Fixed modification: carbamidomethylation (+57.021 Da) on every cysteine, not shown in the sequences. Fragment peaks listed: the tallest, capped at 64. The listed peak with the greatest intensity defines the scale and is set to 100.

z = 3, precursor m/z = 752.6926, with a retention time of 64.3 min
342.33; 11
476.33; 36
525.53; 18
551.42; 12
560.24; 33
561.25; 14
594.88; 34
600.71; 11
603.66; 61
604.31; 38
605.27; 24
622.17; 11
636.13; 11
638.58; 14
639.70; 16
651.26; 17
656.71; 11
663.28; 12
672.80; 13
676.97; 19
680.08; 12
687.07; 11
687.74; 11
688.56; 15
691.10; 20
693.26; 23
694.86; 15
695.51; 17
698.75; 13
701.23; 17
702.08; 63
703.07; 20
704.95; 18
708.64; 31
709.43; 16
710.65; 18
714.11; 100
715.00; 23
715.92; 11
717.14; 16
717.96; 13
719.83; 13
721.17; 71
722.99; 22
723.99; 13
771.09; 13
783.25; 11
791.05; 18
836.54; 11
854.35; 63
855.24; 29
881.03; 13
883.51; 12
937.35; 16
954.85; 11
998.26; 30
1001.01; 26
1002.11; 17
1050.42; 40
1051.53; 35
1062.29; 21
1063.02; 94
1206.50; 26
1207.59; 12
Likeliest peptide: DNHTTTAIPVPTASETETKEN
Conf.: high, 90%
Mass error: +0.3 ppm
From protein: Negative cofactor 2 complex subunit beta (ncb2, O14348)
Position in protein: 141-161
Protein's organism: Schizosaccharomyces pombe
Precursor neutral mass: 2255.056 Da
Stretches of unproven order: D1-I8, P11-A13, S14-E15, T16-E17, T18-K19, E20-N21
Interpreted peaks: b9++ at 476.33 | y11++ at 603.66 | y13++ at 702.08 | y6 at 721.17 | b8 at 854.35 | b8 M+1 at 855.24 | b17++ at 883.51 | y8 at 937.35 | b19++ at 998.26 | b10 at 1050.42 | y11 at 1206.50 | y11 M+1 at 1207.59

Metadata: Origin (species): Schizosaccharomyces pombe OY26. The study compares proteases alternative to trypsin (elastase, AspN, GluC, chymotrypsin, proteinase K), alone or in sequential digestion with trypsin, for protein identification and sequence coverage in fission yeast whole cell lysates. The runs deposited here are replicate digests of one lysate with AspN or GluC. Conditions of this sample: strain: oy26; material: whole cell lysate; extract: in-gel digest with AspN. Protease for the digest: Asp-N. Instrument and fragmentation method: LTQ Orbitrap Elite, CID. Low-resolution MS/MS; allow 0.5 m/z on fragment masses.